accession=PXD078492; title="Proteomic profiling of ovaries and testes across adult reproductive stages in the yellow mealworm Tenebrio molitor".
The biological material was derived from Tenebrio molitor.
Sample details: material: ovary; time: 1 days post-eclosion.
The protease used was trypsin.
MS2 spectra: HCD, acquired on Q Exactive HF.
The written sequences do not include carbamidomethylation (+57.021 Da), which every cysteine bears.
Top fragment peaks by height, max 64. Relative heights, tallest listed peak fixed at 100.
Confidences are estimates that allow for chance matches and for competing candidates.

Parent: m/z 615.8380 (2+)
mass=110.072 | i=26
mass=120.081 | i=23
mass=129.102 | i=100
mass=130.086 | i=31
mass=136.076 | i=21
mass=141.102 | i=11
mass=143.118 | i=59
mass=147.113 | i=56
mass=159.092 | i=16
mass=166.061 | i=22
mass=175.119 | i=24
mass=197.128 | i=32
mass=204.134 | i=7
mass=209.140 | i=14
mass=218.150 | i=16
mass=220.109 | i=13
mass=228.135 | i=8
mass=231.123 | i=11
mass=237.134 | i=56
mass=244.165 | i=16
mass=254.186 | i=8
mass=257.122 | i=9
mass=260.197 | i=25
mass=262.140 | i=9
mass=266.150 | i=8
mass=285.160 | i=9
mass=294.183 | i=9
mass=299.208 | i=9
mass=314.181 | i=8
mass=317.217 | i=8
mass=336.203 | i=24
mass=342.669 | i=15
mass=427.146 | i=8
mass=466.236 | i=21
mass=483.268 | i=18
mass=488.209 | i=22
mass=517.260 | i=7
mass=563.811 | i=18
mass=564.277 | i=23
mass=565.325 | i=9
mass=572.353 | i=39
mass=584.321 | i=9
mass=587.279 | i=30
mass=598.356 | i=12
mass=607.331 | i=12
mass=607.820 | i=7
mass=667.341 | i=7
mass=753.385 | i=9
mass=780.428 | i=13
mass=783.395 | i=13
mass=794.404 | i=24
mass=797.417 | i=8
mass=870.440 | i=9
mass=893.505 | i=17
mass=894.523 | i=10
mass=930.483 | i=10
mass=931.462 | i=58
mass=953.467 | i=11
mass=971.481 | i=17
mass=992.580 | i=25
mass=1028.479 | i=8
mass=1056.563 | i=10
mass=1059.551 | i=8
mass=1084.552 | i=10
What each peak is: y1-18 = 129.102, y1-17 = 130.086, y1 = 147.113, y2 = 260.197, b6^2+ = 342.669, b4 = 488.209, b5 = 587.279, b7 = 783.395, b8 = 870.440, b9-18 = 953.467, b9 = 971.481, y10-18 = 1056.563, b10 = 1084.552
What it could be:
- RSEDVPVSTLK - 0.99
PTMs: none
Theoretical neutral mass: 1229.6616 Da
Share of listed intensity explained: 29%
Cleavages seen: 7 of 10
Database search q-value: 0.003
Protein match: Cytochrome b5-related protein (GEV33_005108, A0A8J6HN42)
Position in protein: 442-452
Organism: Tenebrio molitor
Precursor neutral mass: 1229.661 Da
Termini: one end was not made by the enzyme
Residues the ladder does not order: R1-D4